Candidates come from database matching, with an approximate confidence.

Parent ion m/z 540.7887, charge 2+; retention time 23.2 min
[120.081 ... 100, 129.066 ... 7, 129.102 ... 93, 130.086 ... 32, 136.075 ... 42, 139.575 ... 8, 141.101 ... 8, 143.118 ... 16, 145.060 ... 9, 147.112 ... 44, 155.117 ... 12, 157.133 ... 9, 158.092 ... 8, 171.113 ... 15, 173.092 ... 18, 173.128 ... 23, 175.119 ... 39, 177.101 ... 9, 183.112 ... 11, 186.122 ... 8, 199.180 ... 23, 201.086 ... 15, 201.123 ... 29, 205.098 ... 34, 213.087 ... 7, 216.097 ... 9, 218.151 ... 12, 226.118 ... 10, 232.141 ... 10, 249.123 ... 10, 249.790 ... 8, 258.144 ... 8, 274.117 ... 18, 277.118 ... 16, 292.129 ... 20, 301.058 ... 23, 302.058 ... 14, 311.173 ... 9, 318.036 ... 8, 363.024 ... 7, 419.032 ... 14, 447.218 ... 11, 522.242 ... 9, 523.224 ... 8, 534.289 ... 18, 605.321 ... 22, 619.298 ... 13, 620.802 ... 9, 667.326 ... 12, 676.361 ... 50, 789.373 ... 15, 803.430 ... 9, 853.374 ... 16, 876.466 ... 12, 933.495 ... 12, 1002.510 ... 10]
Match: FGSLAATNTAK, probability 99%
Calculated mass: 1079.5611 Da
Share of listed intensity explained: 49%
Backbone bonds with an ion: 8 of 10
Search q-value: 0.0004
Order not shown by the fragments: T7-T9
Peak labels: 120.081 -> immonium F, 129.102 -> y1-H2O, 130.086 -> y1-NH3, 147.112 -> y1, 177.101 -> a2, 201.123 -> y2-NH3, 205.098 -> b2, 218.151 -> y2, 258.144 -> int(GSL), 274.117 -> b3-H2O, 292.129 -> b3, 534.289 -> y5, 605.321 -> y6, 676.361 -> y7, 876.466 -> y9, 933.495 -> y10

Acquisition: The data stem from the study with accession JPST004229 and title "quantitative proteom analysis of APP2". The sample was prepared from Arabidopsis thaliana. The study examines how Rubisco large subunit (RbcL) in Arabidopsis is processed at its N-terminus by chloroplast aminopeptidases (MetAP1C, AMPP2) and the acetyltransferase GNAT7. It asks how disrupting this pathway affects Rubisco assembly, stimulation and stability. This dataset is a quantitative proteome analysis related to AMPP2. The sample was digested using trypsin. Instrument: Orbitrap Exploris 480; fragmentation: HCD.